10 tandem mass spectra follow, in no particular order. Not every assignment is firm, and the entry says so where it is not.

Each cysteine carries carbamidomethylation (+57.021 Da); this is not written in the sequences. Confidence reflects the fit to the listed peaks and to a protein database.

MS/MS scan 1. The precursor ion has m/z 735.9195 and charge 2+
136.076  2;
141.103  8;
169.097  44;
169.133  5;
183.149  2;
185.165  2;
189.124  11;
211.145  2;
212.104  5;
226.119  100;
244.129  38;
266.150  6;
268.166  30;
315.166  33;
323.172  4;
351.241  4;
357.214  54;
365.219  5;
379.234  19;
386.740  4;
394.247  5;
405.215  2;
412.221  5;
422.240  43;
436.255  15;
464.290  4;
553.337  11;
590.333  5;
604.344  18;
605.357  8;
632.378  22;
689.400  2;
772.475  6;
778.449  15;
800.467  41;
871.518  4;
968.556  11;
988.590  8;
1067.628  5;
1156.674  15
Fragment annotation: 141.103 -> internal AP-CO, 169.097 -> internal AP, 183.149 -> internal PL-CO, 189.124 -> y2+, 211.145 -> internal PL, 226.119 -> b2-H2O+, 244.129 -> b2+, 266.150 -> internal PAP, 268.166 -> internal VPA, 315.166 -> b3+, 323.172 -> internal PQP, 357.214 -> y4+, 365.219 -> internal PVPA, 379.234 -> internal PAPL, 412.221 -> b4+, 422.240 -> internal PQPV, 436.255 -> internal PLPQ, 464.290 -> internal PVPAV, 553.337 -> y6+, 590.333 -> internal PQPVPA, 604.344 -> internal PAPLPQ, 632.378 -> internal PLPQPV, 778.449 -> y8+, 988.590 -> y10+, 1156.674 -> y12+
Peptide call: (carb)-SLAPAPLPQPVPAVA
Chance of being right: 0.90
Mass error: +0.2 ppm; Cleavages seen: 8 of 14; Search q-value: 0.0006; Order not shown by the fragments: S1-L2, P6-L7, P8-Q9, P10-V11, P12-A13, V14-A15

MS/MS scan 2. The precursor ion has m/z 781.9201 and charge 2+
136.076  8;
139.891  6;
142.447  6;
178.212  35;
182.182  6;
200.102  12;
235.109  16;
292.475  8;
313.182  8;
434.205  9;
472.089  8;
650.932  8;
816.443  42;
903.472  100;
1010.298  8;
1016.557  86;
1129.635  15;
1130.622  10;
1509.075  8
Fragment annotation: 136.076 -> immonium Y, 200.102 -> internal AQ, 235.109 -> b2+, 434.205 -> b4+, 816.443 -> y7+, 903.472 -> y8+, 1016.557 -> y9+, 1129.635 -> y10+
Peptide call: YAAQLLSPAW(diox)LAAR
Chance of being right: 0.35
Could also be: something unlisted (0.65)

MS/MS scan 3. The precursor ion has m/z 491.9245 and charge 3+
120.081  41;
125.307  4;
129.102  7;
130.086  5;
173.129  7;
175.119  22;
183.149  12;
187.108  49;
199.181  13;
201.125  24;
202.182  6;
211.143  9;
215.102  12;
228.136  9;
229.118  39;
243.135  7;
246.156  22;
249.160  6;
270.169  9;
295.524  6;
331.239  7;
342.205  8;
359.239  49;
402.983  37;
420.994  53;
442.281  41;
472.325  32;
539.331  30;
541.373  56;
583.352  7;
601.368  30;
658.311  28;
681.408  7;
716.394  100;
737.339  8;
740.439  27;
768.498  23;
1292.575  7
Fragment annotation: 175.119 -> y1+, 187.108 -> internal VD-CO, 201.125 -> a2+, 215.102 -> internal VD, 229.118 -> b2+, 243.135 -> internal EL, 246.156 -> y2+, 342.205 -> b3+, 359.239 -> y3+, 472.325 -> y4+, 583.352 -> y5-H2O+, 601.368 -> y5+, 658.311 -> b6+, 716.394 -> y6+
Peptide call: VELSDNVDELIAR picked at isotope +1
Chance of being right: 0.99
Cleavages seen: 9 of 12; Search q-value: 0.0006; Protein's organism: Trichoplusia ni; Order not shown by the fragments: V1-E2, S4-N6

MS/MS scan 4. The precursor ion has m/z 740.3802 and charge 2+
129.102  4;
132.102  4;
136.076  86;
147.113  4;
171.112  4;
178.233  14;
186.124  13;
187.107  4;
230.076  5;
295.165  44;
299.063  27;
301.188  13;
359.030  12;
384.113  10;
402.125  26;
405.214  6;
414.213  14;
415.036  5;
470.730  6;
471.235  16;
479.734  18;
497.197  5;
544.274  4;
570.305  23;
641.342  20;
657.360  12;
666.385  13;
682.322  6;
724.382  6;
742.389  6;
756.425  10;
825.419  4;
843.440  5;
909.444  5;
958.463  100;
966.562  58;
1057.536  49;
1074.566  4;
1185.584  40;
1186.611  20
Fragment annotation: 132.102 -> y1+, 136.076 -> immonium Y, 171.112 -> internal VA, 295.165 -> y2+, 405.214 -> y3-H2O+, 414.213 -> b3+, 470.730 -> b9-H2O++, 471.235 -> b4+, 479.734 -> b9++, 570.305 -> b5+, 641.342 -> b6+, 724.382 -> b7-H2O+, 742.389 -> b7+, 825.419 -> b8-H2O+, 843.440 -> b8+, 958.463 -> b9+, 1057.536 -> b10+, 1185.584 -> b11+
Peptide call: YLHGVATTDVQYL
Chance of being right: 0.99
Mass error: +3.6 ppm; Cleavages seen: 10 of 12; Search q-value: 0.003; Protein's organism: Trichoplusia ni; Order not shown by the fragments: Y1-H3

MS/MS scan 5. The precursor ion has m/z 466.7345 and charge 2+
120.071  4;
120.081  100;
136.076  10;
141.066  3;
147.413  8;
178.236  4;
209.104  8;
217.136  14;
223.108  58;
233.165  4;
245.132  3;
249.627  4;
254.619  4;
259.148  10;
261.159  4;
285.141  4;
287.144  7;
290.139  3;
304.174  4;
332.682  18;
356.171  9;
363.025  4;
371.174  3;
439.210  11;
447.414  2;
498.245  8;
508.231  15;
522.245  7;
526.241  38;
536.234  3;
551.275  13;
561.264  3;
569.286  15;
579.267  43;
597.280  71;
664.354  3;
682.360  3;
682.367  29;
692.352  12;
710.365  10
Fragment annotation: 120.081 -> immonium F, 141.066 -> b2+, 209.104 -> internal HA, 223.108 -> y2+, 233.165 -> internal IF-CO, 254.619 -> b5-H2O++, 261.159 -> internal IF, 290.139 -> b6-H2O++, 356.171 -> internal FHA, 371.174 -> b4-H2O+, 498.245 -> a5+, 508.231 -> b5-H2O+, 526.241 -> b5+, 569.286 -> a6+, 579.267 -> b6-H2O+, 597.280 -> b6+, 682.367 -> a7+, 692.352 -> b7-H2O+, 710.365 -> b7+
Peptide call: GT(-h2o)TFHAIFG
Chance of being right: 0.35
Could also be: GT(-h2o)TFHALFG (0.35); GTT(-h2o)FHAIFG (0.15)

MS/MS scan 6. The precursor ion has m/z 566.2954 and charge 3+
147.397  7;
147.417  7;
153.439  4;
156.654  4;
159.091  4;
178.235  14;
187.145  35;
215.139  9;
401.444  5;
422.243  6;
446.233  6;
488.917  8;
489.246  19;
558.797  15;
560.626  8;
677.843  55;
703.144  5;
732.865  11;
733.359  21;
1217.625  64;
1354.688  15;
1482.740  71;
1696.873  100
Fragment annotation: 187.145 -> a2+, 215.139 -> b2+, 422.243 -> y7++, 558.797 -> y10++, 560.626 -> precursor-NH3+++, 677.843 -> y12++, 732.865 -> y13-H2O++, 1217.625 -> y11+, 1354.688 -> y12+, 1482.740 -> y13+, 1696.873 -> precursor+
Peptide call: TLQHTASDRENLVGR
Chance of being right: 0.90
Mass error: -0.5 ppm; Cleavages seen: 5 of 14; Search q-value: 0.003; Protein's organism: Trichoplusia ni; Order not shown by the fragments: T1-L2, A6-D8, R9-R15

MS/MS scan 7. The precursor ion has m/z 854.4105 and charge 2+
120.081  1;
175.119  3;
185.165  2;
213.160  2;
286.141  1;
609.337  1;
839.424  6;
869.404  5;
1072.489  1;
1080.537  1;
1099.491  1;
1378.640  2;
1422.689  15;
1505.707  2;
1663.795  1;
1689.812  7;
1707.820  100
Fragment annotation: 120.081 -> immonium F, 175.119 -> y1+, 286.141 -> b3+, 609.337 -> y5+, 839.424 -> y7+, 869.404 -> b8+, 1072.489 -> y9-NH3+, 1099.491 -> b10+, 1422.689 -> y12+, 1707.820 -> precursor+
Peptide call: LGDFSVIDTEFSSIR and a sodium ion in place of a proton (+21.982 Da), position not fixed by the fragments
Chance of being right: 0.40
Could also be: something unlisted (0.60)

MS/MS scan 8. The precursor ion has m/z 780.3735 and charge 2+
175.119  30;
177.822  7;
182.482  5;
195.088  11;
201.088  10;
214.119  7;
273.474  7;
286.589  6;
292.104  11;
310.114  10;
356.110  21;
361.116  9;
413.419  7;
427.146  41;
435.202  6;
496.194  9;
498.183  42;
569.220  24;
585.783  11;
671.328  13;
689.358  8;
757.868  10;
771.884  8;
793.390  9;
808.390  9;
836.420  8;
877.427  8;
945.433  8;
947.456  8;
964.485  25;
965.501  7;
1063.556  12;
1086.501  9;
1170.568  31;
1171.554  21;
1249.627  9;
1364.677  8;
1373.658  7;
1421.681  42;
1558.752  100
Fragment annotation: 175.119 -> y1+, 195.088 -> b2+, 292.104 -> b3-H2O+, 310.114 -> b3+, 496.194 -> b4+, 689.358 -> y6+, 836.420 -> y7+, 947.456 -> y8-NH3+, 964.485 -> y8+, 1063.556 -> y9+, 1249.627 -> y10+, 1421.681 -> y12+
Peptide call: HGDWVQFQVATDR picked at isotope +1
Chance of being right: 0.99
Cleavages seen: 8 of 12; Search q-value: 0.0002; Order not shown by the fragments: Q8-D12

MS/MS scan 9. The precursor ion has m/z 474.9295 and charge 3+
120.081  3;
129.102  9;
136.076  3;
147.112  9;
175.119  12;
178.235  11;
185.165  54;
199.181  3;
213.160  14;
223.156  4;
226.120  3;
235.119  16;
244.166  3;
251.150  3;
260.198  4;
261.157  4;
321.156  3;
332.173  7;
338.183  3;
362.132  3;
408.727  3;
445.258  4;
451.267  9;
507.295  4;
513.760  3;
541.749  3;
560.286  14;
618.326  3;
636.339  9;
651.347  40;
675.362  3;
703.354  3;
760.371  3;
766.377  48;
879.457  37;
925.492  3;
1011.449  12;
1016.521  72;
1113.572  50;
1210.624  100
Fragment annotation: 136.076 -> immonium Y, 175.119 -> y1+, 185.165 -> a2+, 213.160 -> b2+, 223.156 -> internal HL-CO, 235.119 -> internal PH, 251.150 -> internal HL, 321.156 -> y2-NH3+, 332.173 -> internal PPH, 338.183 -> y2+, 445.258 -> internal PPHL, 451.267 -> y3+, 560.286 -> internal PPHLN(deam), 651.347 -> y5+, 766.377 -> y6+, 879.457 -> y7+, 1016.521 -> y8+, 1113.572 -> y9+, 1210.624 -> y10+
Peptide call: IVPPHLN(deam)AEIYR
Chance of being right: 0.99
Mass error: -0.0 ppm; Cleavages seen: 9 of 11; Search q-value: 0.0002; Order not shown by the fragments: I1-V2, A8-E9

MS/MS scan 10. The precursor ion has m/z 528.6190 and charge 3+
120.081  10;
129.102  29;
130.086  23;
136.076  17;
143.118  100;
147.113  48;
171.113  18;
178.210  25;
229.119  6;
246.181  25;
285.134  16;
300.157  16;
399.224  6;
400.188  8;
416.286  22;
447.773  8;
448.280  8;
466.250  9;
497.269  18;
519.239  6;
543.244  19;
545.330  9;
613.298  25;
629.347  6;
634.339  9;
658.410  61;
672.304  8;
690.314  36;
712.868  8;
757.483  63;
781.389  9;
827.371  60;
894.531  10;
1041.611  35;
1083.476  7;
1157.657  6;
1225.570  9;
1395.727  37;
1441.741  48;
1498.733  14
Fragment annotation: 120.081 -> immonium F, 129.102 -> y1-H2O+, 130.086 -> y1-NH3+, 143.118 -> a2+, 147.113 -> y1+, 171.113 -> b2+, 246.181 -> y2+, 285.134 -> internal FH, 300.157 -> internal LEG, 399.224 -> internal VLEG, 416.286 -> y4+, 447.773 -> y8++, 543.244 -> b6+, 545.330 -> y5+, 613.298 -> b12++, 629.347 -> y11++, 658.410 -> y6+, 672.304 -> b7-H2O+, 690.314 -> b7+, 757.483 -> y7+, 827.371 -> b8+, 894.531 -> y8+, 1041.611 -> y9+, 1225.570 -> b12+, 1395.727 -> y13-H2O+
Peptide call: GIS(-h2o)STDFHVLEGLVK
Chance of being right: 0.40
Could also be: GISS(-h2o)TDFHVLEGLVK (0.40); GISST(-h2o)DFHVLEGLVK (0.05); something unlisted (0.15)

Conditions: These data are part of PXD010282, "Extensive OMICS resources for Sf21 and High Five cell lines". Organisms in this study: Spodoptera frugiperda and Trichoplusia ni. Protease used: trypsin. Fragment m/z values are singly charged equivalents where a charge could be assigned, and as recorded otherwise.